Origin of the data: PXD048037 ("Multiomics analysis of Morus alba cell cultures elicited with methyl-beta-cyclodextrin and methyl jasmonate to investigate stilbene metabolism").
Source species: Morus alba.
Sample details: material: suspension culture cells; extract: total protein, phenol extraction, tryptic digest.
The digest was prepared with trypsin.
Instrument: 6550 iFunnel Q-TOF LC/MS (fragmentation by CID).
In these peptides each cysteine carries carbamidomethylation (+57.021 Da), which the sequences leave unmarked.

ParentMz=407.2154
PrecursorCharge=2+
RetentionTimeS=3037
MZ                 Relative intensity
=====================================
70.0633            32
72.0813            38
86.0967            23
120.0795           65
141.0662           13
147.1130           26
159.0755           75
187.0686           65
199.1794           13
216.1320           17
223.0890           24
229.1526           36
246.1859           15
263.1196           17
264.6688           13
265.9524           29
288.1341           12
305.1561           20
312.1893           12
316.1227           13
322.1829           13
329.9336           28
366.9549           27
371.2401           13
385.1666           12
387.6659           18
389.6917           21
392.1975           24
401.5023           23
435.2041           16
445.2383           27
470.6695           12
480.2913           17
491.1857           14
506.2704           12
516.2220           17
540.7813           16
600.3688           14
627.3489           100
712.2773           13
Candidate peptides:
#1 DAFFSVK	0.80
Observed mass: 812.416 Da
Ion assignments: y5 = 627.3489 | a2 = 159.0755 | b2 = 187.0686 | immonium F = 120.0795 | immonium V = 72.0813 | y2-NH3 = 229.1526 | y1 = 147.1130 | y4 = 480.2913 | y2 = 246.1859